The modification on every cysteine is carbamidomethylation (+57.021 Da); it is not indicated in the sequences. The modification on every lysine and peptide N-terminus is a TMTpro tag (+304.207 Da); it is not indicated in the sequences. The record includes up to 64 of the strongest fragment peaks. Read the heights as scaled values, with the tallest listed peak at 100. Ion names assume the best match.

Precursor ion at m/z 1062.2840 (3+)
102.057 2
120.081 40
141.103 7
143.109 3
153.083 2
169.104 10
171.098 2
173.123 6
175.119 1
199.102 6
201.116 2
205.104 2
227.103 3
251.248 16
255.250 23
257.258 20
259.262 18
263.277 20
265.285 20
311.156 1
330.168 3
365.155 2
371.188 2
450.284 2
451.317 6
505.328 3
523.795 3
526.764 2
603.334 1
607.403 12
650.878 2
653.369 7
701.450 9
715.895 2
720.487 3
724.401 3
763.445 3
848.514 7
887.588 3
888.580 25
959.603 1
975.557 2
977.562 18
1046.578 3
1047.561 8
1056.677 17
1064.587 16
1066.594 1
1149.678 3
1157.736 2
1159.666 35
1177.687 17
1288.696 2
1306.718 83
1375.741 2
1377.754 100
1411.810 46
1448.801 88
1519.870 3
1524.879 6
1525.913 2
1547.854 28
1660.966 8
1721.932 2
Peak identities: [(451.317, "y(1) +K"), (607.403, "y(3) +GV"), (720.487, "y(4) +L"), (888.580, "y(6) +PA"), (959.603, "y(7) +A"), (1056.677, "y(8) +P"), (1411.810, "y(11) +PEE"), (1524.879, "y(12) +L"), (505.328, "b(2) +TV"), (701.450, "b(4) +PV"), (848.514, "b(5) +F"), (977.562, "b(6) +E"), (1064.587, "b(7) +S"), (1177.687, "b(8) +I"), (1306.718, "b(9) +E"), (1377.754, "b(10) +A"), (1448.801, "b(11) +A"), (1547.854, "b(12) +V"), (1660.966, "b(13) +L"), (1046.578, "b(7)-H2O"), (1159.666, "b(8)-H2O"), (1288.696, "b(9)-H2O"), (1149.678, "a(8)"), (1519.870, "a(12)"), (227.103, "int PE"), (371.188, "int EAAV"), (120.081, "imm(F)")]
Candidate: TVPVFESIEAAVLLPEEPAPALGVK - firm
Theoretical neutral mass: 3183.8292 Da; Precursor mass error: +0.3 ppm; Bonds covered: 18 of 24; Order taken from the database: T1-V2, P3-V4, P15-E17, P20-A21, G23-V24

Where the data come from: Material from Cricetulus griseus was analysed. Recorded for this sample: run type: fraction series; strain: CHO-K1 GS; material: cells; extract: tryptic peptides, high pH reversed-phase fraction; fraction: fraction 3. The proteins were cleaved with trypsin. Spectra were acquired on timsTOF Pro.